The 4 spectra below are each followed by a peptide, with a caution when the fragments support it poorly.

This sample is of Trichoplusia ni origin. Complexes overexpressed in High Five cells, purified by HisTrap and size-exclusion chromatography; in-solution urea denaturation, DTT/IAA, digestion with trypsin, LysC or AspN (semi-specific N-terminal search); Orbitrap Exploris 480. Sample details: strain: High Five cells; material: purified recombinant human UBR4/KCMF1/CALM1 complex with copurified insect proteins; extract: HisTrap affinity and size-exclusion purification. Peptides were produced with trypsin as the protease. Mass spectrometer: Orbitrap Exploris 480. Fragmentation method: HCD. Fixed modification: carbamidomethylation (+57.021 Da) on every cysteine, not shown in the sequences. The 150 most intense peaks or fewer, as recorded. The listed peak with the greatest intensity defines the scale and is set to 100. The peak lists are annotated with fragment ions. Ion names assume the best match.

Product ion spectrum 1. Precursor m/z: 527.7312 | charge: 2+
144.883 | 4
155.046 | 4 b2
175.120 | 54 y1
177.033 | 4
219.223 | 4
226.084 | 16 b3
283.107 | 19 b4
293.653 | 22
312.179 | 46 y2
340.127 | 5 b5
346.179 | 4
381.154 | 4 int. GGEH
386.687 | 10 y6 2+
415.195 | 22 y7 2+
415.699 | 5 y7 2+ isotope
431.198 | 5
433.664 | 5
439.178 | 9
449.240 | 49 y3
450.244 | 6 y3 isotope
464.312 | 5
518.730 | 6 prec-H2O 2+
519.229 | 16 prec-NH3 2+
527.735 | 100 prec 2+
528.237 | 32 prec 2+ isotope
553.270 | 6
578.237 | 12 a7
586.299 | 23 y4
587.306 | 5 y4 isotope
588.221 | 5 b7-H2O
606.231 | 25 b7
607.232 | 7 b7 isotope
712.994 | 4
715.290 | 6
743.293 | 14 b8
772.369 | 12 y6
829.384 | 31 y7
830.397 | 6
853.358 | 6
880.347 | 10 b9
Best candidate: GN[Ammonia-loss]AGGEHHHR (more likely than not, 70%); else anything else (less likely, 30%)

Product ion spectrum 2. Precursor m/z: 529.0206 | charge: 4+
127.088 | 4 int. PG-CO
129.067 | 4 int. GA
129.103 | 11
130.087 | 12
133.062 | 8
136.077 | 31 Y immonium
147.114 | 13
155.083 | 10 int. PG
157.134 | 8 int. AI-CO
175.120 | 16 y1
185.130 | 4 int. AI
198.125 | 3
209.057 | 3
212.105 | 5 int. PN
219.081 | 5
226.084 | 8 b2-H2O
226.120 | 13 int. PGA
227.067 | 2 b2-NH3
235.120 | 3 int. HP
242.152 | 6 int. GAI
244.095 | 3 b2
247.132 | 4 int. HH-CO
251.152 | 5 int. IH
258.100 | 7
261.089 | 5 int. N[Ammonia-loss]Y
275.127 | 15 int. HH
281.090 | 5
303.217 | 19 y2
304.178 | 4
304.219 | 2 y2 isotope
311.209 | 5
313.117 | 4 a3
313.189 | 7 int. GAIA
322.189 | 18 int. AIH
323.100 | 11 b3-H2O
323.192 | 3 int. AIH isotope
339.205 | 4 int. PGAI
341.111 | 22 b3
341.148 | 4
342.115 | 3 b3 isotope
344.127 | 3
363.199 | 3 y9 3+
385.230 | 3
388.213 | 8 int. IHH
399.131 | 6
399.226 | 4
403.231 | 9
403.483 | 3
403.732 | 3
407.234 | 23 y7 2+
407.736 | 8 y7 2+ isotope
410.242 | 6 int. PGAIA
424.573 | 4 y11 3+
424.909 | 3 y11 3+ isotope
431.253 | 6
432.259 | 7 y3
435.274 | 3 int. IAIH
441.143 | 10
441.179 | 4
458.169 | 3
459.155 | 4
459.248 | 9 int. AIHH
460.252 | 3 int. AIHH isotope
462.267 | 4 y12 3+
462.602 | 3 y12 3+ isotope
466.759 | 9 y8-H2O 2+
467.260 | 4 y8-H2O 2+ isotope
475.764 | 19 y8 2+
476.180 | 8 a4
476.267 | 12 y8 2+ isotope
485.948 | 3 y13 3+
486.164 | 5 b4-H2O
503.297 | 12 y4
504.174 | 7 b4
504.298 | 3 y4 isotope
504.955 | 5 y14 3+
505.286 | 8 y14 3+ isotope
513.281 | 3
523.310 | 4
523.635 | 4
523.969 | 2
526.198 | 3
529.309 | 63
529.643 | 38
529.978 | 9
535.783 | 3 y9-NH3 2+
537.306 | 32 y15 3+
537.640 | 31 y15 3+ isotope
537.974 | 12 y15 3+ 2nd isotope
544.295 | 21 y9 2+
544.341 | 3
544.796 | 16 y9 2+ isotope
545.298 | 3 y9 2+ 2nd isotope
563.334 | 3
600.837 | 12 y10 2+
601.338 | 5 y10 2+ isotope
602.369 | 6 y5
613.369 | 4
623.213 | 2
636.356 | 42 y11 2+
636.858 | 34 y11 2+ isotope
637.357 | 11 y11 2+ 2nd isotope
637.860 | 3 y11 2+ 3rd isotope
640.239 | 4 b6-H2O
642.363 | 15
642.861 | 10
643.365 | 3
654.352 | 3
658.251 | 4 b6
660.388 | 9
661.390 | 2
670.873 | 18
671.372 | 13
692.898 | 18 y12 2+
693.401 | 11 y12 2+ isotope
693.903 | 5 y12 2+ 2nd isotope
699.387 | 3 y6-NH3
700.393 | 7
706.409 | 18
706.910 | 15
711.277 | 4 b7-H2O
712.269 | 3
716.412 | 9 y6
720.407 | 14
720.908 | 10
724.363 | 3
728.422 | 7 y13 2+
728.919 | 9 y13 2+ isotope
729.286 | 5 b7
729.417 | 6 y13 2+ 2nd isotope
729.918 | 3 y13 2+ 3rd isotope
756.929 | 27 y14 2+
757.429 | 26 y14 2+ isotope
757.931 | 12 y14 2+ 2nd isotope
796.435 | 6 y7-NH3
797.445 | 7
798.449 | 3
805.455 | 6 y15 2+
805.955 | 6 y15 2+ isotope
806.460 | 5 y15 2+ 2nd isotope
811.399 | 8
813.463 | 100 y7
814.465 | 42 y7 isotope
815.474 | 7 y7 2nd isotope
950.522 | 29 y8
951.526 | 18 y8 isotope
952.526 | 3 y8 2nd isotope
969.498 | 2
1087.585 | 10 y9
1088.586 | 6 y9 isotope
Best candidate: DQN[Ammonia-loss]YPGAIAIHHPNVAEKR (more likely than not, 70%); else anything else (less likely, 30%)

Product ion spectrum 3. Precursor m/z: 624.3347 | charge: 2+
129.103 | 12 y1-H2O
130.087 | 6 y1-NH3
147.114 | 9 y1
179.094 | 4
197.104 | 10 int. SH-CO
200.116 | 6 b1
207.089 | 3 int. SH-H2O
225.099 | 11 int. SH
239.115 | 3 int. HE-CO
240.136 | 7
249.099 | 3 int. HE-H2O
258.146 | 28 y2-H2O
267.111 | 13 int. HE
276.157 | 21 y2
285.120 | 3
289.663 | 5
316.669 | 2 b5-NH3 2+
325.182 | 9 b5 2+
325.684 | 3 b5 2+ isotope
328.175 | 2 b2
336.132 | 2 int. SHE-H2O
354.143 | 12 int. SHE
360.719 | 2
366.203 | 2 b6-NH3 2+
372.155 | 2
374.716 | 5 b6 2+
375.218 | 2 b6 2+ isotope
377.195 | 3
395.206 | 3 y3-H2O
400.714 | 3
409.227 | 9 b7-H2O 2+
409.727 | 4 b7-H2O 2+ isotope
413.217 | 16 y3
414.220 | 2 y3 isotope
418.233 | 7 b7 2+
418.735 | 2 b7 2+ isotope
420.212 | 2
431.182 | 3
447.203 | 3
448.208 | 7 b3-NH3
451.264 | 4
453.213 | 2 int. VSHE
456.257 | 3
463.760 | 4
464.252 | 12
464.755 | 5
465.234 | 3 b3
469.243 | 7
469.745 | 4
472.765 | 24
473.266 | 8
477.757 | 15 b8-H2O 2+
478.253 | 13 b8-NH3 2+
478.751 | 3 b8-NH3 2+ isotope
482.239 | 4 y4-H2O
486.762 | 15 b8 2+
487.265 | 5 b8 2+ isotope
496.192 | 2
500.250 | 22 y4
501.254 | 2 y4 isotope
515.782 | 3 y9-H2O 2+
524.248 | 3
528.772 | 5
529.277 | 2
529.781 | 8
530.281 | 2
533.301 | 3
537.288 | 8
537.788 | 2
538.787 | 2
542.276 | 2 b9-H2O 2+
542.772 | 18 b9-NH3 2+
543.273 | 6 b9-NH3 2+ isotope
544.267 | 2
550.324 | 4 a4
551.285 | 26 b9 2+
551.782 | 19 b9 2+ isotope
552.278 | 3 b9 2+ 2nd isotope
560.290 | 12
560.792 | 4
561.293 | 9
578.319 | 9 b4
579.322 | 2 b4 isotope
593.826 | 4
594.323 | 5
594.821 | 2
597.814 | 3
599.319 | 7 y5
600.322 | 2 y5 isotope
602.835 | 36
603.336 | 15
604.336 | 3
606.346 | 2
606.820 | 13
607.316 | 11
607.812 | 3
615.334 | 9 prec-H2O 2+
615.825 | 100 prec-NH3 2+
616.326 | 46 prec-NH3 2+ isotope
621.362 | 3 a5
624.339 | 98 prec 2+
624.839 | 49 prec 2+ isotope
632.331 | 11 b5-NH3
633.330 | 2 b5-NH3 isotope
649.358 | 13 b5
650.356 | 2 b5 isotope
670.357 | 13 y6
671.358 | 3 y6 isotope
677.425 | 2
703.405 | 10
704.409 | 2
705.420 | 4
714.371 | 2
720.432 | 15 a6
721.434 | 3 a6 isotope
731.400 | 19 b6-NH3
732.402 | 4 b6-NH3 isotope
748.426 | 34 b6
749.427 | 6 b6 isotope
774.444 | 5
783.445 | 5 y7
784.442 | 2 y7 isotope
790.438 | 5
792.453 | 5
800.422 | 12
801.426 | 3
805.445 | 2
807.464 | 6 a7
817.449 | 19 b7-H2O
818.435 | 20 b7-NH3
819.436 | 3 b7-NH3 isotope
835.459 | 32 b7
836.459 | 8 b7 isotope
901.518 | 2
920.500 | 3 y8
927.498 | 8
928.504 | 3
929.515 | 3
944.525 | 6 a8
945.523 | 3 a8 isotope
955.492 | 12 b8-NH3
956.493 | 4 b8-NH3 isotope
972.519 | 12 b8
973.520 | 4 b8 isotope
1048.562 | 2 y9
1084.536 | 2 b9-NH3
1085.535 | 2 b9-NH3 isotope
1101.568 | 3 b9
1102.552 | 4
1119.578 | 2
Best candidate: [Carbamyl]-RQHLAVSHEK (highly likely, 90%)
Intensity explained: 74% | Stretches of unproven order: none

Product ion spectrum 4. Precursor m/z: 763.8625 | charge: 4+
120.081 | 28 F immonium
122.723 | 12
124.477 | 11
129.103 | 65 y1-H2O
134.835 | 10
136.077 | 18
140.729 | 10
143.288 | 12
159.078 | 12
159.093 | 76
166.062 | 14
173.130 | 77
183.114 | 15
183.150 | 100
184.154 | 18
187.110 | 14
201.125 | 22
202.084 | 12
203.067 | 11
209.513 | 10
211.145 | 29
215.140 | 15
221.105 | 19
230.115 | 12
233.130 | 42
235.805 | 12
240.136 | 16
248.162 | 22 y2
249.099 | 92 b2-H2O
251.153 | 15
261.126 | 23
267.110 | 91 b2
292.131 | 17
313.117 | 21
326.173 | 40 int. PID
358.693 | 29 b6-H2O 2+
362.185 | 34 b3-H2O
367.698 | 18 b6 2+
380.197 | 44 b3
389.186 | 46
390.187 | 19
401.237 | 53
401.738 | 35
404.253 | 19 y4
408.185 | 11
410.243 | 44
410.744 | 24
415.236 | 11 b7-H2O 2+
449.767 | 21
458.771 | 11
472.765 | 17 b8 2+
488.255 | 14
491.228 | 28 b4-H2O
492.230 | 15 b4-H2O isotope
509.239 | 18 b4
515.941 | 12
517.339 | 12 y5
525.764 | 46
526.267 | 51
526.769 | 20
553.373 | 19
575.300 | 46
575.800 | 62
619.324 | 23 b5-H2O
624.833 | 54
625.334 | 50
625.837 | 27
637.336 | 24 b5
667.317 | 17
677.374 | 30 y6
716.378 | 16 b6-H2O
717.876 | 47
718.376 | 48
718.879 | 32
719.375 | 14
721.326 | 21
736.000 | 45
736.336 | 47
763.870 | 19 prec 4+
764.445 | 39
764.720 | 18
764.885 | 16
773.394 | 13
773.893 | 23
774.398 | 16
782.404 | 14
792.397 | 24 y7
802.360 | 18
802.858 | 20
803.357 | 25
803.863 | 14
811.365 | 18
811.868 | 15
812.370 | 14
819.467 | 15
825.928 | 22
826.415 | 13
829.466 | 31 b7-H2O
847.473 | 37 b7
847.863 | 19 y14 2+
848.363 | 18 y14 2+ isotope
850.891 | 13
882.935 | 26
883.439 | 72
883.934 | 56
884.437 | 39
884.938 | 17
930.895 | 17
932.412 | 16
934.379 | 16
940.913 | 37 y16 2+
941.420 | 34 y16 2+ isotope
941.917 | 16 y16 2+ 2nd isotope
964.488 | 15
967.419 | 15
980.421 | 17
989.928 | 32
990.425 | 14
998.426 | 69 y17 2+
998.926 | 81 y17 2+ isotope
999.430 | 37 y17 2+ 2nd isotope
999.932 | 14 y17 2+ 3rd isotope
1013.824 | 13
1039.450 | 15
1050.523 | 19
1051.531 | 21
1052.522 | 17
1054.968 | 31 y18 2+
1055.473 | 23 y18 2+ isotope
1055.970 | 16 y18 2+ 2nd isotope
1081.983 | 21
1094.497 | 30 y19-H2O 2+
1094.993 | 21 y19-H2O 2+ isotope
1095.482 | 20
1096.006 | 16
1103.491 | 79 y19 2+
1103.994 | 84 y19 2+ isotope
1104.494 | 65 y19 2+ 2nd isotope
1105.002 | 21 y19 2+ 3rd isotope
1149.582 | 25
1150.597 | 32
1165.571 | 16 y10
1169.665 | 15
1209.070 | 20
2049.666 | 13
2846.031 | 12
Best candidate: EHLEKPIPIDSVFTQDEMIDCIGVTK, carrying a calcium ion in place of two protons (+37.947 Da) at an undetermined site (highly likely, 90%)